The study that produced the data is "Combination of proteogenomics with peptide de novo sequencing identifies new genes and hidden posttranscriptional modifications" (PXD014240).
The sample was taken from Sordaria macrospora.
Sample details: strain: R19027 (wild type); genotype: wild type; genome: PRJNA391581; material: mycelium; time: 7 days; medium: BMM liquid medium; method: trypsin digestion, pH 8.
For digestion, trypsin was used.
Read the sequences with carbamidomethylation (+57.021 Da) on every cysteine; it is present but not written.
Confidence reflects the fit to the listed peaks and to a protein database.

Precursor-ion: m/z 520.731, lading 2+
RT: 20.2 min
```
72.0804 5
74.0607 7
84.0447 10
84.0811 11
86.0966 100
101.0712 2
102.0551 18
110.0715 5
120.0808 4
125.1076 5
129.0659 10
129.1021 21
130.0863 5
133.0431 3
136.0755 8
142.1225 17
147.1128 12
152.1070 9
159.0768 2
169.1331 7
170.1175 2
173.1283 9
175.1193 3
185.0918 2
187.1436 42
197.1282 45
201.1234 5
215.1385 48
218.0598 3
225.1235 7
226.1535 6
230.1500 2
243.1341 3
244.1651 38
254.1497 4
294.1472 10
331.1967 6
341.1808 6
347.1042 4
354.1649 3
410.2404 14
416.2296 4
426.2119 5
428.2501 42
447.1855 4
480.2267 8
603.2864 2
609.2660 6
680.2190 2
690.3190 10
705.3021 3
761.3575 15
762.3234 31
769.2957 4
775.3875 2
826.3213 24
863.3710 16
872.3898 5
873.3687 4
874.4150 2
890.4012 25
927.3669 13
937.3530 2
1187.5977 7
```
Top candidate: LTGCEWM(+15.99)K - very strong, 99%
Modifications: oxidation on M7
Monoisotopic mass: 1039.4467 Da
Bond coverage: 7 of 7
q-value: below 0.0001
Measured neutral mass: 1039.447 Da
Residues the ladder does not order: none
Assignments: imm. T 74.06, imm. E-H2O 84.04, imm. K-NH3 84.08, imm. L/I 86.10, imm. E 102.06, y(1)-H2O 129.10, y(1)-NH3 130.09, imm. C(cam) 133.04, y(1) 147.11, TG internal 159.08, a(2) 187.14, b(2)-H2O 197.13, b(2) 215.14, GC internal 218.06, y(2)-CH4SO 230.15, a(3) 244.17, b(3)-H2O 254.15, y(2) 294.15, y(3)-CH4SO 416.23, y(3) 480.23, y(4) 609.27, y(5)-CH4SO 705.30, y(6)-CH4SO 762.32, y(5) 769.30, y(6) 826.32, y(7)-CH4SO 863.37, y(7) 927.37